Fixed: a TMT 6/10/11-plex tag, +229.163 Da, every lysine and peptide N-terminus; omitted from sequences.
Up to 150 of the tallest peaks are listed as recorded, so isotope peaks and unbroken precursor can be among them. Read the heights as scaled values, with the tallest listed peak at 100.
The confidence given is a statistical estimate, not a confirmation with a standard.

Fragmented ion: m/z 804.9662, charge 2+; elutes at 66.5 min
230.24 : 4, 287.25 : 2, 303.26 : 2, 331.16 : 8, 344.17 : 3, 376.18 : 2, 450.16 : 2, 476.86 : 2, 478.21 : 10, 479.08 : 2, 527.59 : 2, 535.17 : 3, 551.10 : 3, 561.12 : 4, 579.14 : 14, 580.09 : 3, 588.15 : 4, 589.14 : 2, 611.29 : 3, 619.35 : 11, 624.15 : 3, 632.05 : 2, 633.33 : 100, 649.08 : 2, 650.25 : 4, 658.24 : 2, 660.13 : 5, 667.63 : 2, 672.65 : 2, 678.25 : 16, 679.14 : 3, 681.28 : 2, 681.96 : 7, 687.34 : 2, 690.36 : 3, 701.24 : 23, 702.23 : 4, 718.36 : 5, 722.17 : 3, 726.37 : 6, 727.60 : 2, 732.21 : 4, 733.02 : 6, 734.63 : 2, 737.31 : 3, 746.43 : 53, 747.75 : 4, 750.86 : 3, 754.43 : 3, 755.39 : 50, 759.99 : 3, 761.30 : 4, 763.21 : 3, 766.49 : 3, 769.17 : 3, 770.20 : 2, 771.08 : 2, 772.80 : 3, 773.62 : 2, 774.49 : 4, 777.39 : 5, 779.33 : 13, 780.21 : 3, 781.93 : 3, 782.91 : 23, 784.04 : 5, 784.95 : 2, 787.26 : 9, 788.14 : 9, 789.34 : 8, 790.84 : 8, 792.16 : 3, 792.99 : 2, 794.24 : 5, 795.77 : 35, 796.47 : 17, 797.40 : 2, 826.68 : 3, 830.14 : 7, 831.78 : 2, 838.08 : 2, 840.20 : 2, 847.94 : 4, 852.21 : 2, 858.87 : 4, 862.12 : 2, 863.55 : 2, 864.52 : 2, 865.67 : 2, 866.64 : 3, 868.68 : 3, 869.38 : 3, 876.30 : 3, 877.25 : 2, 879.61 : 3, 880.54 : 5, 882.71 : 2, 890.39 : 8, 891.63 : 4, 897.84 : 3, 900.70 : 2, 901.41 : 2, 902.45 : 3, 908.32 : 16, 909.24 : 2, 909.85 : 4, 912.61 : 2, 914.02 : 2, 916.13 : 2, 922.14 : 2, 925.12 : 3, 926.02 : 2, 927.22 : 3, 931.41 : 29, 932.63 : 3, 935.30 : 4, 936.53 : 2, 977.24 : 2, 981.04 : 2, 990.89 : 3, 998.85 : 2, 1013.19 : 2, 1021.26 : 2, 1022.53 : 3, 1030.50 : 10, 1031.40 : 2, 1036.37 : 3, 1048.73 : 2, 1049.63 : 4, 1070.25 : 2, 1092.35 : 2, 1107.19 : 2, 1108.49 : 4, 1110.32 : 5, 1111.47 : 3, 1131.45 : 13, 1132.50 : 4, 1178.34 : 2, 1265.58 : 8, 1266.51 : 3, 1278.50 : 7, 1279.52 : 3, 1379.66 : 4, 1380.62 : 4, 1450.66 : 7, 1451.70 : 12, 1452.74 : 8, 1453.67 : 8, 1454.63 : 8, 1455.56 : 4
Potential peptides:
  TFTVTEKPEV 0.99
Elemental formula: C68[13C]8H123N13[15N]2O22
Monoisotopic mass: 1607.9176 Da
Mass error: +0.1 ppm
Intensity explained: 46%
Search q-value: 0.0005
Taxon: Streptococcus sp.
Cleavage: one end was not made by the enzyme
Order not shown by the fragments: P8-E9
Identified fragments:
344.17 → y3+
701.24 → y4+
931.41 → y6+
1030.50 → y7+
1131.45 → y8+
1278.50 → y9+
331.16 → b1+
478.21 → b2+
579.14 → b3+
678.25 → b4+
779.33 → b5+
908.32 → b6+
1265.58 → b7+
633.33 → b7++
746.43 → b9++
561.12 → b3-H2O+
761.30 → b5-H2O+
890.39 → b6-H2O+
450.16 → a2+
650.25 → a4+
795.77 → parent-H2O++
479.08 → b2+ iso1
580.09 → b3+ iso1
679.14 → b4+ iso1
702.23 → y4+ iso1
780.21 → b5+ iso1
909.24 → b6+ iso1
1031.40 → y7+ iso1
1132.50 → y8+ iso1
1266.51 → b7+ iso1
1279.52 → y9+ iso1

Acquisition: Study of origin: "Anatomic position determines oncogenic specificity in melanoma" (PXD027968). organism=Homo sapiens. Sample conditions: strain: WM3918; material: melanoma cells; genotype: CRKL overexpression; extract: anti-V5 immunoprecipitation; multiplexed groups: V5-tagged CRKL bait (6 replicates) and untagged CRKL control (5 replicates). The proteins had been digested by trypsin. Mass spectrometer: Orbitrap Fusion Lumos. Fragmentation method: CID. Fragment m/z values are accurate only to about 0.5.